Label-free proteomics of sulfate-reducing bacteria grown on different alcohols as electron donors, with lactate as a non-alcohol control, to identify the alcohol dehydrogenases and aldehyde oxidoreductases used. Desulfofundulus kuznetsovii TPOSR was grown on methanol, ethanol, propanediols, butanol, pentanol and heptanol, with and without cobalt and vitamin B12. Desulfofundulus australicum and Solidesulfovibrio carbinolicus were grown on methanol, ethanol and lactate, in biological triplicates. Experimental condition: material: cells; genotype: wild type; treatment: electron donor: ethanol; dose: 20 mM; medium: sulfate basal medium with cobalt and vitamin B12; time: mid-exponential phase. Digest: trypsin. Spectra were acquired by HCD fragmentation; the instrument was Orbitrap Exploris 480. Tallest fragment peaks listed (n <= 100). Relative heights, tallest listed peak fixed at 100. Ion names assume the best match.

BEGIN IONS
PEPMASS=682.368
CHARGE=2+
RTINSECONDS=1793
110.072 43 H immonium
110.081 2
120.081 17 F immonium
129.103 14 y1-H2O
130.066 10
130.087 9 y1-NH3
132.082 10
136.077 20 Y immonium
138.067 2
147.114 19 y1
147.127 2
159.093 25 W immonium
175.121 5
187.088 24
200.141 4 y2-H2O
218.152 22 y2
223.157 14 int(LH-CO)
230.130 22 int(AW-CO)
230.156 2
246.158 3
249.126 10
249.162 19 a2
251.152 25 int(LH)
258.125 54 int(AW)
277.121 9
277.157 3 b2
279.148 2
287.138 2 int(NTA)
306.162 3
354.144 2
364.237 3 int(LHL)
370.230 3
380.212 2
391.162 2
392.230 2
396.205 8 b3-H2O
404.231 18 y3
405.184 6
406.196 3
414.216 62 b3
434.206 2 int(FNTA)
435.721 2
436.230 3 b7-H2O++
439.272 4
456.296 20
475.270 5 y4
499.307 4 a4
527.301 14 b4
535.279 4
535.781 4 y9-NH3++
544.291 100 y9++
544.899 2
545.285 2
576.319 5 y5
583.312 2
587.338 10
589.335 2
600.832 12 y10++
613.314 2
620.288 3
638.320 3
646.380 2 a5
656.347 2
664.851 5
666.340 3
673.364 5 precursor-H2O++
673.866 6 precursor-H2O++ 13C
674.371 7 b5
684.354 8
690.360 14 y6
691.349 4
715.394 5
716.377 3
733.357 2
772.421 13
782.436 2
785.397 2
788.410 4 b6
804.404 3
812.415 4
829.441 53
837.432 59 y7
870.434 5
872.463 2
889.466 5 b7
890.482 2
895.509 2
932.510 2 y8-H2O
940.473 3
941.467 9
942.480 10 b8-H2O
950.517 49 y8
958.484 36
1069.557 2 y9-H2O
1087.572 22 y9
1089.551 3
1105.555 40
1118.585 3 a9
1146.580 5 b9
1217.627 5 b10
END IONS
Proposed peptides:
  YLHLFNTAWAK, probability 0.99
Molecular formula: C67H94N16O15
Calculated mass: 1362.7085 Da
Explained intensity: 67%
Backbone bonds with an ion: 10 of 10
From protein: Lipoprotein (C3Y92_01110, A0A4P6HQ20)
Position in protein: 32-42